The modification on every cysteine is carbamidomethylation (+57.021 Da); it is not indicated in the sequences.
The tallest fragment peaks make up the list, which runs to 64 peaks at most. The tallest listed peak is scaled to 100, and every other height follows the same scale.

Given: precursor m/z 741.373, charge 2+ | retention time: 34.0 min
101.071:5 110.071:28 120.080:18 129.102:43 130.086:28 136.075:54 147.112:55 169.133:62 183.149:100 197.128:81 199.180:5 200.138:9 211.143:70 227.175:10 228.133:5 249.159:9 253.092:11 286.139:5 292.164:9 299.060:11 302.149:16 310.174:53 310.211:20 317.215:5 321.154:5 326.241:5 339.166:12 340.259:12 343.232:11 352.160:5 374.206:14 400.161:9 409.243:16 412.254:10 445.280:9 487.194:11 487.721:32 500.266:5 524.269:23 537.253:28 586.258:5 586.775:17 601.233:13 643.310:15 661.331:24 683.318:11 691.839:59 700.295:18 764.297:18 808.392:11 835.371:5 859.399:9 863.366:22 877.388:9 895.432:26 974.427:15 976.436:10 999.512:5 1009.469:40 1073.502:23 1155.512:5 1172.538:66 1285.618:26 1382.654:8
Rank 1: VPLYNSFHDVYK
Match probability: 99%
Other contenders: none close
Modifications: none; Formula: C71H100N16O19; Calculated monoisotopic mass: 1480.7351 Da; Backbone bonds with an ion: 11 of 11; Protein match: Kynureninase (KYNU, Q16719); Position in protein: 438-449; Order not shown by the fragments: none
Assigned peaks: immonium H at 110.07 | immonium F at 120.08 | y_1-H2O at 129.10 | y_1-NH3 at 130.09 | immonium Y at 136.08 | y_1 at 147.11 | a_2 at 169.13 | int PL-CO at 183.15 | b_2 at 197.13 | int PL at 211.14 | int HD at 253.09 | y_2-H2O at 292.16 | y_2 at 310.17 | b_3 at 310.21 | int HDV at 352.16 | int PLY at 374.21 | int FHD at 400.16 | y_3 at 409.24 | int SFHD at 487.19 | y_4 at 524.27 | b_9²⁺ at 537.25 | y_9²⁺ at 586.78 | y_10²⁺ at 643.31 | y_5 at 661.33 | y_11-NH3²⁺ at 683.32 | y_11²⁺ at 691.84 | y_6 at 808.39 | y_7 at 895.43 | y_8 at 1009.47 | b_9 at 1073.50 | y_9-NH3 at 1155.51 | y_9 at 1172.54 | y_10 at 1285.62 | y_11 at 1382.65

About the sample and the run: The sample comes from Homo sapiens. Sample conditions: run type: fraction series; strain: MHCC97H; material: cells; health: hepatocellular carcinoma; method: Q Exactive, data-dependent LC-MS/MS. Fragmentation used: HCD.